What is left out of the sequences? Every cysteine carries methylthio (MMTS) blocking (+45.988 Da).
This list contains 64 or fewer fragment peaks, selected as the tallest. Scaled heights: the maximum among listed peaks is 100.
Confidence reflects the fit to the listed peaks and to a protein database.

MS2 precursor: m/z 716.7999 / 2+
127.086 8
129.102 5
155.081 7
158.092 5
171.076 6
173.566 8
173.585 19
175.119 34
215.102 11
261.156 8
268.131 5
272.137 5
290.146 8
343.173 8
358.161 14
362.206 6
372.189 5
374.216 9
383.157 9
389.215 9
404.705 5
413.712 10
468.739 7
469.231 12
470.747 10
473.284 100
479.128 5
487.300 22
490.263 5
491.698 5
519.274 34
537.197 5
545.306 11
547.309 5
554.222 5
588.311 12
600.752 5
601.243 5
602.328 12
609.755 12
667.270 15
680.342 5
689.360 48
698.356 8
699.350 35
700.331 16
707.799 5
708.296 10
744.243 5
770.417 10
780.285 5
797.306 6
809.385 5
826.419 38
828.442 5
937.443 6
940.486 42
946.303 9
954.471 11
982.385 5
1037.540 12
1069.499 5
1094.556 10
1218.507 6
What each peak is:
  175.119 y1 +R
  374.216 y3 +AQ
  487.300 y4 +I
  602.328 y5 +D
  689.360 y6 +S
  826.419 y7 +H
  413.712 y7 2+
  954.471 y8 +Q
  1069.499 y9 +D
  1218.507 y10 +C
  609.755 y10 2+
  667.270 y11 2+ +D
  215.102 b2 +VD
  479.128 b4 +CD
  744.243 b6 +QH
  946.303 b8 +SD
  158.092 y1-NH3
  809.385 y7-NH3
  404.705 y7-H2O 2+
  937.443 y8-NH3
  468.739 y8-H2O 2+
  469.231 y8-NH3 2+
  600.752 y10-H2O 2+
  601.243 y10-NH3 2+
  707.799 parent-H2O 2+
  708.296 parent-NH3 2+
Proposed sequence: VDCDQHSDIAQR
Probability: 0.99
Mods: only the fixed ones
Share of listed intensity explained: 40%
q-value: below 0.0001
From protein: Endoplasmic reticulum resident protein 44 (Erp44, Q9D1Q6)
Species: Mus musculus
Order not shown by the fragments: A10-Q11

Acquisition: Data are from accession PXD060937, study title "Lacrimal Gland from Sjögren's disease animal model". Derived from Mus musculus. The sample: material: lacrimal gland; strain: NOR/LtJ (NOD-derived); health: Sjögren's disease model (dry eye); time: 38 weeks of age; extract: urea lysate, S-Trap tryptic digest. Digest: trypsin. Fragmentation: HCD; instrument: Orbitrap Fusion ETD.